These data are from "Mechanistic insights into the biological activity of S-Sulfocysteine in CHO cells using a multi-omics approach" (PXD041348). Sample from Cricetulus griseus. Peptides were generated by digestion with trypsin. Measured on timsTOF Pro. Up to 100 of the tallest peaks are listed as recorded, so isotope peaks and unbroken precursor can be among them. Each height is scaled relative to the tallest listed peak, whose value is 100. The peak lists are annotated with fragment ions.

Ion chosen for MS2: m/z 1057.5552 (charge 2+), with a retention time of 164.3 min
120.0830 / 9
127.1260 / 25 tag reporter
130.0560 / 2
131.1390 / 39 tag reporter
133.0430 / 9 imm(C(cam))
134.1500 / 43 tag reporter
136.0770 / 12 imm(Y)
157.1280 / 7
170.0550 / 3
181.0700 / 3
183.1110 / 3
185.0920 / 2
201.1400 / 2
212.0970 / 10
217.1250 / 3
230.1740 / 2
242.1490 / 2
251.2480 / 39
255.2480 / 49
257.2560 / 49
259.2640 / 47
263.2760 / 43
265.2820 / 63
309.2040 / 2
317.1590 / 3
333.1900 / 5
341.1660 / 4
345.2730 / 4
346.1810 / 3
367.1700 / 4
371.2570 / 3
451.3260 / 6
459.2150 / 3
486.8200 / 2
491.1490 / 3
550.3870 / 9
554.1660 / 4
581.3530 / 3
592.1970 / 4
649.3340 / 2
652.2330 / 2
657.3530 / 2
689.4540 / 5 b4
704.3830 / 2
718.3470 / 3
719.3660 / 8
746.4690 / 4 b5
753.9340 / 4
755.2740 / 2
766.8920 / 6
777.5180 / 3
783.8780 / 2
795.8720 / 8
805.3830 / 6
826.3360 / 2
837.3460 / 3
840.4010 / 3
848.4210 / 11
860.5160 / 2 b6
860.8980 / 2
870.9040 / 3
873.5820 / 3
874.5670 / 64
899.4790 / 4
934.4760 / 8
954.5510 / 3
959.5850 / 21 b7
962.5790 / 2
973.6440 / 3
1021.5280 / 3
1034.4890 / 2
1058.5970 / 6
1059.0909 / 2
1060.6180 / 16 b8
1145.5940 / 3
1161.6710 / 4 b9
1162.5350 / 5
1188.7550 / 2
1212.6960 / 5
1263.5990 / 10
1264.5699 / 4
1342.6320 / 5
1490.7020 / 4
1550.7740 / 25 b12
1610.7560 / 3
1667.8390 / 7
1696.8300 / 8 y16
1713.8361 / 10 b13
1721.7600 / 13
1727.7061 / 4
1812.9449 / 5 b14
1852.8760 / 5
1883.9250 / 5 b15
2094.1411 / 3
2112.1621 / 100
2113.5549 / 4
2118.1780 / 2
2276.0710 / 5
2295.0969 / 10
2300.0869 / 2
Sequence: (tmtpro)-LSALGNVTTC(cam)NDYVALV
Chance of being right: 85%
Mods: a TMTpro tag on the N-terminus and carbamidomethylation on C10; Calculated mass: 2113.1050 Da; Intensity explained: 23%; Bond coverage: 11 of 16; Protein match: Eukaryotic translation initiation factor 6 (Eif6, G3HAQ2); Location: 101-117; Cleavage: one end was not made by the enzyme